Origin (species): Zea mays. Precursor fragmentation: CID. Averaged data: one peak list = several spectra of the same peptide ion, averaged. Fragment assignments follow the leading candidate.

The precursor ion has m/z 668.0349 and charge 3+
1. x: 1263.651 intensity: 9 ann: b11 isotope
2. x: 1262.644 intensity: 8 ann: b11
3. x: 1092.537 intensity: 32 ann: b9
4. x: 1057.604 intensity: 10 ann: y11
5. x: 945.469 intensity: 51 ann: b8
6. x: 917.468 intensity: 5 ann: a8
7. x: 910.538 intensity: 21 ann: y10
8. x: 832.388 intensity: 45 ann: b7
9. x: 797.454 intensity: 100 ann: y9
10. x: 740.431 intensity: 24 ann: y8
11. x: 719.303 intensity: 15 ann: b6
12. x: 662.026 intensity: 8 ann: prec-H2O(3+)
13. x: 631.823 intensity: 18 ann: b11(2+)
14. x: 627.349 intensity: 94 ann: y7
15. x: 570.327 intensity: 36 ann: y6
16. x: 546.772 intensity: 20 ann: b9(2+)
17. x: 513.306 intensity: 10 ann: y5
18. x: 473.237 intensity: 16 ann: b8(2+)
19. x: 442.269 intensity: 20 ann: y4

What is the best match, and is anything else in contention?
RC(+57.02)DLSSLLFIGIGGAPLGR
How sure: secure

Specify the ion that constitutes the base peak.
m/z 797.454 is labelled y9, which refers to the last 9 residues (GIGGAPLGR), charge 1+.

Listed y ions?
y4, y5, y6, y7, y8, y9, y10 and y11.

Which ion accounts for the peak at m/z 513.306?
The m/z 513.306 peak is y5, meaning the last 5 residues (APLGR), charge 1+.